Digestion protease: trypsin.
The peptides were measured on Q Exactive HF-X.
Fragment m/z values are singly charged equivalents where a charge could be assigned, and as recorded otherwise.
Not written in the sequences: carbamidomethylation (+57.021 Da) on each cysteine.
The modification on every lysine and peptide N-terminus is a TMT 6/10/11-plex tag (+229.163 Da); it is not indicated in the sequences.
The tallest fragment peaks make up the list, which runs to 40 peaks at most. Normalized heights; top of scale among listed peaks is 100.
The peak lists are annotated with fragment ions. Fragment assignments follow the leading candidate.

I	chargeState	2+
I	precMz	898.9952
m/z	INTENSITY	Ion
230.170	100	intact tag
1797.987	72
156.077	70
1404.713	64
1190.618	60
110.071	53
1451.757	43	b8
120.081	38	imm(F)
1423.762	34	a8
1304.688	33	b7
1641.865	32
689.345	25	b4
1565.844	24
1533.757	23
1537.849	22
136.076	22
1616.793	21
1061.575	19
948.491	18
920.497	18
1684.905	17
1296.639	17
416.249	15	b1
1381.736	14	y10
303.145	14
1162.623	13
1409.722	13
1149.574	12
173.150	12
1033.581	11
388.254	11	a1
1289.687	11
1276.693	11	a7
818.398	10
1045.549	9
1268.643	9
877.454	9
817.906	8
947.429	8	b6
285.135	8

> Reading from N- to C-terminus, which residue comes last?
Leucine or isoleucine (L/I)

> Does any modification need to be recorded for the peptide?
No.

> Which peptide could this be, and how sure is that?
* WGTDEEKFITI	99%

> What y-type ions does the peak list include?
y10.

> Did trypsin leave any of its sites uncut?
1, on the C-terminal side of K7.

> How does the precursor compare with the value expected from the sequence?
The deviation from the calculated m/z of 898.9954 is -0.2 ppm.

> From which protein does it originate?
Annexin A5 (ANXA5, P08758), residues 187 to 197.